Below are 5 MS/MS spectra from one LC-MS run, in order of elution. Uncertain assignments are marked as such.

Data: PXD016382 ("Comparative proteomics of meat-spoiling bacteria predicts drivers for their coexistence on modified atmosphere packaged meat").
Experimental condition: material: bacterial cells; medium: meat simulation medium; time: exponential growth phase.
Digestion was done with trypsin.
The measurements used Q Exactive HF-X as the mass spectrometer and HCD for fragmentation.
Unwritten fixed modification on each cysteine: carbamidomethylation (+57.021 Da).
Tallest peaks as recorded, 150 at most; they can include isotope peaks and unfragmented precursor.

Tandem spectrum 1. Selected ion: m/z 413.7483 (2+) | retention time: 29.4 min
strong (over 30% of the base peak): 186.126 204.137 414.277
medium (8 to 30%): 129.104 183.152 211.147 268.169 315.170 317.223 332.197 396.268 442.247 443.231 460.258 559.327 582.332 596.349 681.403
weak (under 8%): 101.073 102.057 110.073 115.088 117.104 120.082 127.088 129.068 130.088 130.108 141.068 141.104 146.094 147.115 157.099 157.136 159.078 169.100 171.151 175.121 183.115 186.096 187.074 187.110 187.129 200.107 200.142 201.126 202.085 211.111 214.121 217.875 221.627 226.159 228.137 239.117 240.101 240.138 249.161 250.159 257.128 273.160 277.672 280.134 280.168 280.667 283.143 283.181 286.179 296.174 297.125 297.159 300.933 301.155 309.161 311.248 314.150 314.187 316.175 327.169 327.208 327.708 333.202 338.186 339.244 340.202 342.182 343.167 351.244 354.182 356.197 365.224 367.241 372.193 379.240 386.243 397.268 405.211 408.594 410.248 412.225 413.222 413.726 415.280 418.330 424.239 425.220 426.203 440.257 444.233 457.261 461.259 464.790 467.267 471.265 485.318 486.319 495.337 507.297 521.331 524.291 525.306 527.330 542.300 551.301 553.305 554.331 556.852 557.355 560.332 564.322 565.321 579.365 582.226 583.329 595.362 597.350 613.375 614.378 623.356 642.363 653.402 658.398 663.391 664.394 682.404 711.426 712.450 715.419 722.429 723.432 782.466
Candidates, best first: no peptide assigned
Precursor neutral mass: 825.482 Da

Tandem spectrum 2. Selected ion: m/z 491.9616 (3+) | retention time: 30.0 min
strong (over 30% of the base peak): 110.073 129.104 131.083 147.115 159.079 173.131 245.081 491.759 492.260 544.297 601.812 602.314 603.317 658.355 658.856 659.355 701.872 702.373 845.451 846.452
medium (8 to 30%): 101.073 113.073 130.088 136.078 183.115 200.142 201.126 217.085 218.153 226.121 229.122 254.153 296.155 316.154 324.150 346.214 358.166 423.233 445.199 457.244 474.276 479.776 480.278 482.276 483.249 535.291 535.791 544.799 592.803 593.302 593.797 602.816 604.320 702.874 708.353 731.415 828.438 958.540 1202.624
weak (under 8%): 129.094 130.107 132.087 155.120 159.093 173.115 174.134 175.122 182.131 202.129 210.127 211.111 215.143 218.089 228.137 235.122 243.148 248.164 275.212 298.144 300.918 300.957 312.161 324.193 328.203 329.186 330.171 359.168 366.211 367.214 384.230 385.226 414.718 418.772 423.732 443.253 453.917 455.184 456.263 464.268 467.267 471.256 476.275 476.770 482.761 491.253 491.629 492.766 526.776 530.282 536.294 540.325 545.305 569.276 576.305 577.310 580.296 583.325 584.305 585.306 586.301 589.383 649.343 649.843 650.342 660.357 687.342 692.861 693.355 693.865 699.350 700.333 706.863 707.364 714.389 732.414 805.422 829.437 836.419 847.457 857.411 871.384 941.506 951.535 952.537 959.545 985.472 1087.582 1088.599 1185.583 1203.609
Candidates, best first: no peptide assigned
Precursor neutral mass: 1472.863 Da

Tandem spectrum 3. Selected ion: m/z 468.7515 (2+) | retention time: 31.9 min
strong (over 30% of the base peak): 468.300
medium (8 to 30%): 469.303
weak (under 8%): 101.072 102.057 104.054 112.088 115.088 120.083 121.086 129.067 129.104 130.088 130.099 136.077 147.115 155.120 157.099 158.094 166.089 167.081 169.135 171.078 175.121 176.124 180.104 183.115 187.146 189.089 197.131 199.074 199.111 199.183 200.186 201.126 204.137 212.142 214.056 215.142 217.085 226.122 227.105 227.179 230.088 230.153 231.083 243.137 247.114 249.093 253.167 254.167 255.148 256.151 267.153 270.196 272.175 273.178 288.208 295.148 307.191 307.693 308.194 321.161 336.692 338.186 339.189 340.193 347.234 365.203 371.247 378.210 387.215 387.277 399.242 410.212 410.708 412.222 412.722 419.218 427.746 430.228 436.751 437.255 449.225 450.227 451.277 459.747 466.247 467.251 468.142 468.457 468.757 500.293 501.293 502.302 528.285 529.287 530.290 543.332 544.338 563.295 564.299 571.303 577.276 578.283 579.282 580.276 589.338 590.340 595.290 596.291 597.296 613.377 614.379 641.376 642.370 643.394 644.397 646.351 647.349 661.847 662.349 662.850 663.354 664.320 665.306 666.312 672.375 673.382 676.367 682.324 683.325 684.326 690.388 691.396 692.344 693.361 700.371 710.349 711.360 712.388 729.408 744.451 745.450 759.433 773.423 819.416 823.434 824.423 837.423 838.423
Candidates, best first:
#1 M(ox)ISSDVIR, 90%
Precursor mass error: +14.8 ppm | Taxon: Carnobacterium maltaromaticum | Precursor neutral mass: 935.488 Da | Order not fixed by the main ion series: M1-I2
Annotation: 104.054 (immonium M); 112.088 (immonium R-NH3); 158.094 (y1-NH3); 175.121 (y1); 176.124 (y1+i); 197.131 (b2-CH4SO); 270.196 (y2-H2O); 288.208 (y2); 387.277 (y3); 436.751 (p-CH4SO²⁺); 437.255 (p-CH4SO²⁺+i); 459.747 (p-H2O²⁺); 502.302 (y4); 589.338 (y5); 590.340 (y5+i); 676.367 (y6)

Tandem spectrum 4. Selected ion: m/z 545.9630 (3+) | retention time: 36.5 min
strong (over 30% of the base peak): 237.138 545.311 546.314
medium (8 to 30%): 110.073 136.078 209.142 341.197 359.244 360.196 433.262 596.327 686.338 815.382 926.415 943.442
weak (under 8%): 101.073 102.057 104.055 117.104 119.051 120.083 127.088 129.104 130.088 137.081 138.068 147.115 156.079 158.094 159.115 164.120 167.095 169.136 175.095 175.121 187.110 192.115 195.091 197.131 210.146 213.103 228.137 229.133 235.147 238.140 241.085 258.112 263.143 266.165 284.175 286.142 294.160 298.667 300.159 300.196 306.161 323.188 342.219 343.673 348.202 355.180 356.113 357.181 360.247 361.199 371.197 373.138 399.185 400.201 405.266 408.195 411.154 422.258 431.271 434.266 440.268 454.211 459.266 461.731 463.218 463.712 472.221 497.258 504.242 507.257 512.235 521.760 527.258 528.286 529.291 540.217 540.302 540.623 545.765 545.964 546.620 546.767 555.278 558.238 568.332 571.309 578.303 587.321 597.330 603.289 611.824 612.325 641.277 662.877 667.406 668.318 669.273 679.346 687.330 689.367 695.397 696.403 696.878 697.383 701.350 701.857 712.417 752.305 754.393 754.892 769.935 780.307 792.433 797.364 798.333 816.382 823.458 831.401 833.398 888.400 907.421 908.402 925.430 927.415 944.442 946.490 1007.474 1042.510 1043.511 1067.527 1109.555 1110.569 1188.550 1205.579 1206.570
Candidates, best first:
#1 KDGIIYIGRPTCDK, 60%
Precursor neutral mass: 1634.867 Da
Annotation: 129.104 (y1-H2O); 130.088 (y1-NH3); 136.078 (immonium Y); 137.081 (immonium Y+i); 147.115 (y1); 545.964 (p³⁺); 555.278 (y9²⁺); 611.824 (y10²⁺); 612.325 (y10²⁺+i); 696.878 (y12²⁺); 697.383 (y12²⁺+i); 754.393 (y13²⁺); 754.892 (y13²⁺+i); 833.398 (y7); 946.490 (y8); 1109.555 (y9); 1110.569 (y9+i)
Another precursor seems to contribute: HVPVYVQEDMVGHK [z=3] - 237.138 (b2); 284.175 (y2); 341.197 (y3); 433.262 (b4); 440.268 (y4); 571.309 (y5); 596.327 (b5); 686.338 (y6); 695.397 (b6); 815.382 (y7); 823.458 (b7); 943.442 (y8); 1042.510 (y9); 1067.527 (b9); 1205.579 (y10)

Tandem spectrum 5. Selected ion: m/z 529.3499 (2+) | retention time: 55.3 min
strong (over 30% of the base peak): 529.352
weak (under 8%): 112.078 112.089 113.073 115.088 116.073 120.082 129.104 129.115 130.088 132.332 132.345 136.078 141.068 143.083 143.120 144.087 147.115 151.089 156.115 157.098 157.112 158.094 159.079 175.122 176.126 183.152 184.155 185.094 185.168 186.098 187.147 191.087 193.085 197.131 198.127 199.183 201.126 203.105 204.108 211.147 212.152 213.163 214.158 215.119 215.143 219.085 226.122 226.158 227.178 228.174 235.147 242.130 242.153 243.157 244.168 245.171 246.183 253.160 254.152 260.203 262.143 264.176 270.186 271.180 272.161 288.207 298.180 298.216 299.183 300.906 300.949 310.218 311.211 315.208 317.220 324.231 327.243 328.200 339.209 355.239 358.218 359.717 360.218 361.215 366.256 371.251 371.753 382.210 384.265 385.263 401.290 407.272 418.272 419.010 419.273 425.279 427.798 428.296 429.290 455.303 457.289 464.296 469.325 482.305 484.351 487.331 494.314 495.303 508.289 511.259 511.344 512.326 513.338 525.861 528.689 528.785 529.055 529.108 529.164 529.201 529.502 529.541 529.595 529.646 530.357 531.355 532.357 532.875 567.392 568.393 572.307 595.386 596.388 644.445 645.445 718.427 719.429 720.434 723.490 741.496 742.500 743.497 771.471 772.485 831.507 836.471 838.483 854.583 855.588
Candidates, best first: unassigned
Precursor neutral mass: 1056.685 Da